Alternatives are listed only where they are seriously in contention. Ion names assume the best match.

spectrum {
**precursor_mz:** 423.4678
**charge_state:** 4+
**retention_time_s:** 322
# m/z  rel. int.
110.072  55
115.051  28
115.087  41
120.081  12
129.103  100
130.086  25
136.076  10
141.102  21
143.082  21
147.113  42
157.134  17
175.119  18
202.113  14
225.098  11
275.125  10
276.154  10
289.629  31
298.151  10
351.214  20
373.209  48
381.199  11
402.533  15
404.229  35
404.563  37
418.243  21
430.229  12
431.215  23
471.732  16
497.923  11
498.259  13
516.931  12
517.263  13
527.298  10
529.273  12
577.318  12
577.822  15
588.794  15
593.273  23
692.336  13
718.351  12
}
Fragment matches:
m/z 147.113: y1
m/z 276.154: y2
m/z 373.209: y3
m/z 471.732: y9^2
m/z 718.351: y12^2
m/z 516.931: y13^3
m/z 143.082: b2
m/z 129.103: y1-18
m/z 130.086: y1-17
m/z 115.087: a2
m/z 110.072: immonium H
m/z 517.263: y13^3 M+1
Call: AAIK(+114.04)NHPDKGGDPEK (0.85); alternatively something else (0.15)
Modified residues: a diglycine remnant of ubiquitin on K4
Elemental formula: C71H115N23O25
Calculated mass: 1689.8434 Da
Matched intensity: 45%
Bond coverage: 6 of 14
Observed mass: 1689.842 Da

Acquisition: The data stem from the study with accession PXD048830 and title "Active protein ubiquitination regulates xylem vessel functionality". The sample originates from Arabidopsis thaliana. Sample details: material: seedling; treatment: dexamethasone (DEX); dose: 10 uM; time: 6 h; medium: Murashige and Skoog medium; extract: ubiquitin remnant (K-ε-GG) peptide immunoprecipitation. Cleavage enzyme: trypsin. Fragmentation by HCD; spectra measured on Q Exactive Plus.